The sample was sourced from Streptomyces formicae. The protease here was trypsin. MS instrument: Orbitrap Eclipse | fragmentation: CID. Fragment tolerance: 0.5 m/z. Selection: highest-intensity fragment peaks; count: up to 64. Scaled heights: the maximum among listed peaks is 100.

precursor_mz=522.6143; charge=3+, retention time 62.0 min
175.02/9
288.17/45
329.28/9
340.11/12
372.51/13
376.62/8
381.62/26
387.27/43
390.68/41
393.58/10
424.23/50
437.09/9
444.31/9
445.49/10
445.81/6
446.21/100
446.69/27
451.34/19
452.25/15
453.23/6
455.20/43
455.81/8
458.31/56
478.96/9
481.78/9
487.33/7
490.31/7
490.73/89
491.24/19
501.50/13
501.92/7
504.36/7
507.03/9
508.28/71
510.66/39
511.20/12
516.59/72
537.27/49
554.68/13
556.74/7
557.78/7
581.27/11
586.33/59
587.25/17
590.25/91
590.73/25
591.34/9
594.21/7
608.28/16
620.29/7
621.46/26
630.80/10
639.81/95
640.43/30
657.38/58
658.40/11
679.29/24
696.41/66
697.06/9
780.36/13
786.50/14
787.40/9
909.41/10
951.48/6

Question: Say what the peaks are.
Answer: y1 (175.02), y2 (288.17), y3 (387.27), y4 (458.31), y5 (586.33), y6 (657.38), y6²⁺ (329.28), y7 (786.50), y7²⁺ (393.58), y8²⁺ (444.31), y10²⁺ (537.27), b3 (608.28), b4 (679.29), b5 (780.36), b6 (909.41), b6²⁺ (455.20), b7²⁺ (490.73), b8²⁺ (554.68), b9²⁺ (590.73), b10²⁺ (639.81), b11²⁺ (696.41), b6-H2O²⁺ (446.21), b7-H2O²⁺ (481.78), b9-H2O²⁺ (581.27), b10-H2O²⁺ (630.80), precursor-H2O³⁺ (516.59), y5 M+1 (587.25), y6 M+1 (658.40), y7 M+1 (787.40)

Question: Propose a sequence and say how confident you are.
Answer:
* [TMTpro]-GMDATEAQAVLR 99%

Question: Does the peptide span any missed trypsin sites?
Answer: None were missed.

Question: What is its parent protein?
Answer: Large ribosomal subunit protein uL22 (rplV, A0A291QE21), residues 26 to 37.

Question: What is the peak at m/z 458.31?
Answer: Peak at m/z 458.31, assigned y4: the last 4 residues (AVLR), charge 1+.